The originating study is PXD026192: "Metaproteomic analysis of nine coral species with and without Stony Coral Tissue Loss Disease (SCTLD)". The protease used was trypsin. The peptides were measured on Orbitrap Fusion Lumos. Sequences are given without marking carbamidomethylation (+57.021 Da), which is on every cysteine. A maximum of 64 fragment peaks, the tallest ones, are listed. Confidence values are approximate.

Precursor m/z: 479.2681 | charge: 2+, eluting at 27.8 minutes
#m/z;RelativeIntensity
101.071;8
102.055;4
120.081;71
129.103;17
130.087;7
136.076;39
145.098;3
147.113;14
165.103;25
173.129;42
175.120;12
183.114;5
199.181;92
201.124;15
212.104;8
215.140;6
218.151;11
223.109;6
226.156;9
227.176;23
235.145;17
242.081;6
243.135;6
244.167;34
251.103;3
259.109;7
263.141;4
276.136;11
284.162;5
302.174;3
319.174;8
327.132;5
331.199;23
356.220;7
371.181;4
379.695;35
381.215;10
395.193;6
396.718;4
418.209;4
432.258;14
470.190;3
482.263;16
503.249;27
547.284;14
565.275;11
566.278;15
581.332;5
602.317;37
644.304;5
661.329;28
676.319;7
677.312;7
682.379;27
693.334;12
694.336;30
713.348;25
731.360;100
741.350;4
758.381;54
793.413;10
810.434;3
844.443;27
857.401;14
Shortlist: {"IIEVGDSPK": 0.99}
Modifications: none | Chemical formula: C42H72N10O15 | Mass error: +3.9 ppm | Bonds covered: 7 of 8
Assigned peaks: 147.113: y1, 244.167: y2, 331.199: y3, 503.249: y5, 602.317: y6, 731.360: y7, 844.443: y8, 227.176: b2, 356.220: b3, 129.103: y1-H2O, 130.087: y1-NH3, 226.156: y2-H2O, 713.348: y7-H2O, 793.413: b8-H2O, 199.181: a2, 102.055: imm E